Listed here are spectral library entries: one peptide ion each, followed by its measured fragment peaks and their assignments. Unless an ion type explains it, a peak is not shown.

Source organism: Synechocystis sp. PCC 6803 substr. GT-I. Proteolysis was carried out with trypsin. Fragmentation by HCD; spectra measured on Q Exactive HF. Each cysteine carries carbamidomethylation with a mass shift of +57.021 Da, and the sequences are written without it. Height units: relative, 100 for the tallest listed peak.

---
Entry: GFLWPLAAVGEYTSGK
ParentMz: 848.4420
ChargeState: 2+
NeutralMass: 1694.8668
MZ: [120.081, 129.103, 136.076, 147.113, 159.092, 177.103, 183.149, 204.134, 205.098, 211.144, 282.182, 291.166, 300.171, 318.181, 353.218, 392.215, 397.225, 452.287, 476.266, 504.260, 509.311, 555.277, 596.815, 681.342, 684.322, 689.856, 741.341, 840.412, 911.448, 982.485, 1095.569, 1174.609, 1192.622, 1378.705]
abundance: [5, 2, 3, 2, 46, 10, 8, 2, 24, 6, 5, 3, 6, 39, 8, 4, 3, 4, 5, 13, 1, 5, 11, 2, 2, 6, 19, 13, 17, 16, 8, 4, 100, 6]
annotation: ["immonium F", "y1-18", "immonium Y", "y1", "immonium W", "a2", "internal-PL-28", "y2", "b2", "internal-PL", "internal-PLA", "y3", "b3-18", "b3", "internal-PLAA", "y4", "internal-LWP", "internal-PLAAV", "a4", "b4", "internal-PLAAVG", "y5", "y12^2", "y13-17^2", "y6", "y13^2", "y7", "y8", "y9", "y10", "y11", "y12-18", "y12", "y13"]
Probability correct: 99%